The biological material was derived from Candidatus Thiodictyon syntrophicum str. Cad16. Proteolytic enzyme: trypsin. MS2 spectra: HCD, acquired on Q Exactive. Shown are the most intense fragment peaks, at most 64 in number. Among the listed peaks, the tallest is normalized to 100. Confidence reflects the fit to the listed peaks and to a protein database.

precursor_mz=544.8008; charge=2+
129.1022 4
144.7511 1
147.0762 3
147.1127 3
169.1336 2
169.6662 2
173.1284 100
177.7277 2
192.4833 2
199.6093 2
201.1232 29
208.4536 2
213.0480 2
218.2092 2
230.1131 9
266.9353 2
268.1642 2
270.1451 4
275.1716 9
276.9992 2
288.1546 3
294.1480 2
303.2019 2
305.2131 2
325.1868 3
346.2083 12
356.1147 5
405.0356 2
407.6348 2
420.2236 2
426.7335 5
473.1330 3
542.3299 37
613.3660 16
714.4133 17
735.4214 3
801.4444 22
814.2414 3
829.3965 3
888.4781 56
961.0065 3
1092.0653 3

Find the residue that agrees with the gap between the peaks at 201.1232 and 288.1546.
The gap amounts to 87.0314; the matching residue is serine (S) at residue mass 87.0320.

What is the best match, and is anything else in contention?
SLSSTAPVAGAK
Conf.: 99%

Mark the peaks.
147.1127 y1 +K; 275.1716 y3 +GA; 346.2083 y4 +A; 542.3299 y6 +PV; 613.3660 y7 +A; 714.4133 y8 +T; 801.4444 y9 +S; 888.4781 y10 +S; 201.1232 b2 +SL; 288.1546 b3 +S; 129.1022 y1-H2O; 270.1451 b3-H2O; 173.1284 a2; 268.1642 int. APV; 325.1868 int. PVAG

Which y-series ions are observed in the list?
y1, y3, y4, y6, y7, y8, y9 and y10.

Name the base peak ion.
m/z 173.1284 = a2; the first 2 residues (SL), charge 1+, minus CO.

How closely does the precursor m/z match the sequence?
Error in ppm: -0.3 (calculated m/z 544.8009).

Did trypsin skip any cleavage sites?
Zero missed sites.